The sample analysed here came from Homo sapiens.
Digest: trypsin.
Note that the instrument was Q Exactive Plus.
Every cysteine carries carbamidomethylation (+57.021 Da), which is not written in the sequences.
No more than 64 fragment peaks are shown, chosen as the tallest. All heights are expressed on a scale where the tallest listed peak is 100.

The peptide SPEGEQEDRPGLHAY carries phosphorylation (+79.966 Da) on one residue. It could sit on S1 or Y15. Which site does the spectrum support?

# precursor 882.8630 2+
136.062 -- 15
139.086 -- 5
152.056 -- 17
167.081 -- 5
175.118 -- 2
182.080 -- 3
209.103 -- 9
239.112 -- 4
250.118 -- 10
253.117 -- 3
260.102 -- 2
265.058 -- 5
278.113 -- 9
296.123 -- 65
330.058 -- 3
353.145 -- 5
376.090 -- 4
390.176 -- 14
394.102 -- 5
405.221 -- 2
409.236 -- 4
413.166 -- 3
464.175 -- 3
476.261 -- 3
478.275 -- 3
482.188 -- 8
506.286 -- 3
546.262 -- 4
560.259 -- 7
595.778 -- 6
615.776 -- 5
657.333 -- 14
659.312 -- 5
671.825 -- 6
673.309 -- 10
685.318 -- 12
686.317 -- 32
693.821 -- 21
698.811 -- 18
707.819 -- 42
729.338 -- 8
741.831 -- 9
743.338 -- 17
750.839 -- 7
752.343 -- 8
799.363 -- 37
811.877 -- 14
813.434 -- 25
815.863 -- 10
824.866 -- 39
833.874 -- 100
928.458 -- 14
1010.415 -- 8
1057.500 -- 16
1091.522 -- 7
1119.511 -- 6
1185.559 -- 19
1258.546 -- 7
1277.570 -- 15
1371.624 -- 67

The modification is located at S1, i.e. S[+79.9663]PEGEQEDRPGLHAY. Localization to S1 is in line with y12++ at 686.317, y14++ at 799.363 and y12 at 1371.624; localization to Y15 is not.

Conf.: confident
Fragment ions: 167.081 = b2-H3PO4, 182.080 = y1, 209.103 = internal-HA, 253.117 = y2, 265.058 = b2, 296.123 = b3-H3PO4, 353.145 = b4-H3PO4, 376.090 = b3-H2O, 390.176 = y3, 394.102 = b3, 405.221 = internal-PGLH, 413.166 = internal-PEGE, 476.261 = internal-PGLHA, 482.188 = b5-H3PO4, 657.333 = y6, 686.317 = y12++, 707.819 = b13-H3PO4++, 741.831 = y13-H2O++, 743.338 = b14-H3PO4++, 750.839 = y13++, 799.363 = y14++, 813.434 = y7, 833.874 = precursor-H3PO4++, 928.458 = y8, 1010.415 = b9-H3PO4, 1057.500 = y9, 1185.559 = y10, 1277.570 = b12-H3PO4, 1371.624 = y12